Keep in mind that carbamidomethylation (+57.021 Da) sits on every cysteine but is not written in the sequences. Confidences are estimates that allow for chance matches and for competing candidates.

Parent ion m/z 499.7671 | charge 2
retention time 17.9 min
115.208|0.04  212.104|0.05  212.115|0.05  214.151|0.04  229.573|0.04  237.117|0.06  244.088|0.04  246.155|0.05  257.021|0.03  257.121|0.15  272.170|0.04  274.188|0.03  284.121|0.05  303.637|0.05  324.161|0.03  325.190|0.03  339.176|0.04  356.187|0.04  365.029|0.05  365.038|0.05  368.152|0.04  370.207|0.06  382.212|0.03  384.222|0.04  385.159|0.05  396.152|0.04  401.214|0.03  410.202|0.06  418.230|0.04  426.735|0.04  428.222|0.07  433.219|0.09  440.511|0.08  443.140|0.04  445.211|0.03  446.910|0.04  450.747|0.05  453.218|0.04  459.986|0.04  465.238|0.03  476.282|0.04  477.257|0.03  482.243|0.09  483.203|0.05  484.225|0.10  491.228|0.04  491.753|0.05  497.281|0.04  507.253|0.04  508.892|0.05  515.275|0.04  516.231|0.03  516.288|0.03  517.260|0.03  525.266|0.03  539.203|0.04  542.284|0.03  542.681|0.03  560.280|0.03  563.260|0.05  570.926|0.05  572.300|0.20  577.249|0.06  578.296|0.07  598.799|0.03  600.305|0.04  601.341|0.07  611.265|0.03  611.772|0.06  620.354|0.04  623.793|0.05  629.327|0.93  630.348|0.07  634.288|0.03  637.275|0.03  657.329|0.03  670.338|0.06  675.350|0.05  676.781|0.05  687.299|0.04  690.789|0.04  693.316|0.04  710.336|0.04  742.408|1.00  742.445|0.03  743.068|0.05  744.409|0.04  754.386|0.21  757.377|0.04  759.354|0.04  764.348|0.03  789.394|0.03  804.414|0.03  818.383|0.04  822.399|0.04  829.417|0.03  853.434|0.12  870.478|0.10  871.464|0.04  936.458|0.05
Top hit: QAGLNKDPR, probability 0.35
Labelled peaks:
| m/z | ion |
|---|---|
| 257.121 | b(3) |
| 272.170 | y(2) |
| 370.207 | b(4) |
| 426.735 | y(8)-H2O^2 |
| 497.281 | y(4)-H2O |
| 629.327 | y(5) |
| 710.336 | b(7)-NH3 |
| 742.408 | y(6) |
| 853.434 | y(8)-NH3 |
| 870.478 | y(8) |

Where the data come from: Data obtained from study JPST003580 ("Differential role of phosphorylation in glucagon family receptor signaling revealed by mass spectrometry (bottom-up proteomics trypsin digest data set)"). Species of origin: Homo sapiens. Protease for the digest: trypsin.